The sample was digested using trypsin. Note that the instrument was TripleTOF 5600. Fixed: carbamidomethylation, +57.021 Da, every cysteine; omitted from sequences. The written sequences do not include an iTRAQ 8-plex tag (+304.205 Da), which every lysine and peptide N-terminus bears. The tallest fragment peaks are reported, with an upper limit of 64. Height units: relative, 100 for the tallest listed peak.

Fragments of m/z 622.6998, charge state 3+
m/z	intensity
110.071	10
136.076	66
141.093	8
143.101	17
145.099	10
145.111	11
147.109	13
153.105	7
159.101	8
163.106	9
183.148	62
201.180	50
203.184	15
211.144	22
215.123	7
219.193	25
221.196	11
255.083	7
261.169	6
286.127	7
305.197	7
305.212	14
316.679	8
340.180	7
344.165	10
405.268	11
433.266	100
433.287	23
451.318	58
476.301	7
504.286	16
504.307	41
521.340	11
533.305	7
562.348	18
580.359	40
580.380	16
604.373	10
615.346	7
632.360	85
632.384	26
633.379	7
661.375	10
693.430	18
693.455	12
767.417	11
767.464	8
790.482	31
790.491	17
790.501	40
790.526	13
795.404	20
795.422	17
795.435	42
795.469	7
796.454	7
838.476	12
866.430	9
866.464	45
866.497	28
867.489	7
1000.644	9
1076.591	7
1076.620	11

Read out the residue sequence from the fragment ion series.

With a charge of 3+, the precursor at m/z 622.6998 amounts to 1865.078 Da as a neutral molecule.

y ladder, read from the C-terminal end, beginning with water plus a proton (19.018):
y1 451.318: +432.300 = K(+304.21)
y2 580.359: +129.041 = E
y3 693.455: +113.096 = L/I
y4 790.501: +97.046 = P
y6 1000.644: +210.143 = a gap (could be L/I + P, in either order)
Beyond the last y ion, up to the whole peptide (MH+): 865.44 = a stretch of undetermined residues

For the b series, read from the N-terminus and start from a proton (1.007):
b1 433.266: +432.259 = Q with the terminal +304.21
b2 504.307: +71.041 = A
b3 632.360: +128.053 = Q
b4 795.435: +163.075 = Y
b5 866.464: +71.029 = A
b7 1076.591: +210.127 = a gap (could be L/I + P, in either order)

That gives QAQYA<gap 210.127>PLEK; these steps do not settle the rest. Leu and Ile weigh the same, so both are written L.

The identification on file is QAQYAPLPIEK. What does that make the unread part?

210.127 = PL (calculated 210.137)
Total: 1865.087 Da calculated, 1865.078 Da from the precursor.

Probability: 99%
Fragment matches:
433.266,b1
632.360,b3
136.076,imm Y
183.148,PL-28 internal
451.318,y1
866.464,b5
795.435,b4
504.307,b2
790.501,y4
580.359,y2
211.144,PL internal
562.348,y2-18
305.212,cleaved tag
693.455,y3
838.476,a5
405.268,a1
604.373,a3
1000.644,y6
615.346,b3-17
1076.591,b7